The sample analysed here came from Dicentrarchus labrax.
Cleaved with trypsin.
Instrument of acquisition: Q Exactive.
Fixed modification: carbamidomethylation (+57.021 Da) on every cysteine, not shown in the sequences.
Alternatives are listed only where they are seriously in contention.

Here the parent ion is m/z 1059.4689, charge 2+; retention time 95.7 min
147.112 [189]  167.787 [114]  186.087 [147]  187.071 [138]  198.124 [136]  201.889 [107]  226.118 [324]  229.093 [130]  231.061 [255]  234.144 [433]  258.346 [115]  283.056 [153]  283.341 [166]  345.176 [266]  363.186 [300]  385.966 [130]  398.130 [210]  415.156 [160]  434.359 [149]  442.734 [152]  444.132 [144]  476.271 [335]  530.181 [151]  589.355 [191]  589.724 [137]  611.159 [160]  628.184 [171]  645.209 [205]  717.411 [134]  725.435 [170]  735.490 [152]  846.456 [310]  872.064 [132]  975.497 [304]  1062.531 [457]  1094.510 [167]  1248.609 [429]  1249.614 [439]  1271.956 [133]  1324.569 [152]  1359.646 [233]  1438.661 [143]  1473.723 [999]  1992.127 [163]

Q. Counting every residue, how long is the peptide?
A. A total of 18 residues.

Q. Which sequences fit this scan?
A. DDANNDPQWSEEQLLESK 0.99

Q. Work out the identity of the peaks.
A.
- y1, 147.11
- AN internal, 186.09
- DA internal, 187.07
- PQ-CO internal, 198.12
- PQ internal, 226.12
- NN internal, 229.09
- b2, 231.06
- y2, 234.14
- y3-H2O, 345.18
- y3, 363.19
- b4-H2O, 398.13
- DANN internal, 415.16
- y4, 476.27
- b5, 530.18
- y5, 589.36
- b6-NH3, 628.18
- b6, 645.21
- y6, 717.41
- y7, 846.46
- y8, 975.50
- y9, 1062.53
- y10, 1248.61
- y10 M+1, 1249.61
- y11-NH3, 1359.65
- y12, 1473.72

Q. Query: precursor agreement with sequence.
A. The mass error is +2.2 ppm, as the calculated m/z is 1059.4665.

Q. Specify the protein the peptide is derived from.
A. PurE domain-containing protein (paics, A0A8C4F1X2), residues 732 to 749.

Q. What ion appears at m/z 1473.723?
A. The ion observed at m/z 1473.723 is y12. It represents the last 12 residues (PQWSEEQLLESK), charge 1+.

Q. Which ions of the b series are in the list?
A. b2, b5 and b6.